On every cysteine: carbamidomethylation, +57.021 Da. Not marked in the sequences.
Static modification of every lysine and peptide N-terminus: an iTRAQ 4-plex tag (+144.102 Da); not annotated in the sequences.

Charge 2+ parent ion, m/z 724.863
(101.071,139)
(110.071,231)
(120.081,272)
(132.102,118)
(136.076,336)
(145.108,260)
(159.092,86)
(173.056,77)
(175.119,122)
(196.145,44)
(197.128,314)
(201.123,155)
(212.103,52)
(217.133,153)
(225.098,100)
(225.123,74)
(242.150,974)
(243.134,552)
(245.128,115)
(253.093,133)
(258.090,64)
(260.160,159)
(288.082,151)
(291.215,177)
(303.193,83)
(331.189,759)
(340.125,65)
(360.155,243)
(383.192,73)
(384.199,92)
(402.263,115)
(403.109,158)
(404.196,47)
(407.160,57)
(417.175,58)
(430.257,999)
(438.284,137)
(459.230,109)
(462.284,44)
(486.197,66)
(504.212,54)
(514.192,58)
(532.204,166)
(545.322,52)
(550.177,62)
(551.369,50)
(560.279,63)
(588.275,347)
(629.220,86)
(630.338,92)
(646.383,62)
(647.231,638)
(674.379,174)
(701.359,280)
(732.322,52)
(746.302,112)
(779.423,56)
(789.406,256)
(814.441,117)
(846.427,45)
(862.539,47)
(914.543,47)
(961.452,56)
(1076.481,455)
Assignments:
* 132.102 = y1 +L
* 260.160 = y2 +Q
* 331.189 = b1 +W
* 430.257 = b2 +V
* 674.379 = b4 +PF
* 789.406 = b5 +D
* 846.427 = b6 +G
* 961.452 = b7 +D
* 1076.481 = b8 +D
* 242.150 = y2-H2O
* 243.134 = y2-NH3
* 303.193 = a1
* 402.263 = a2
* 646.383 = a4
* 288.082 = internal-DGD
* 360.155 = internal-PFD
* 403.109 = internal-DGDD
* 417.175 = internal-PFDG
* 532.204 = internal-PFDGD
* 647.231 = internal-PFDGDD
* 101.071 = imm(Q)
* 120.081 = imm(F)
* 159.092 = imm(W)
* 145.108 = cleaved tag
Sequence: WVPFDGDDIQL
ID confidence: 99%
Modified residues: only the fixed ones
Calculated mass: 1447.7105 Da
Explained intensity: 61%
Backbone bonds with an ion: 9 of 10
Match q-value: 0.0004
Protein match: Dolichyl-diphosphooligosaccharide--protein glycosyltransferase 48 kDa subunit (Ddost, O54734)
Protein positions: 330-340
Species: Mus musculus
Order not shown by the fragments: P3-F4

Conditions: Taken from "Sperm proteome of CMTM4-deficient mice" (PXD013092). Organism: Mus musculus. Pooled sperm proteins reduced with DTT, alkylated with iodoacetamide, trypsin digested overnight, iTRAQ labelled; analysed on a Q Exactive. The sample: material: sperm; itraq mix: Cmtm4 knockout and wild type. The sample was digested using trypsin. Run on Q Exactive.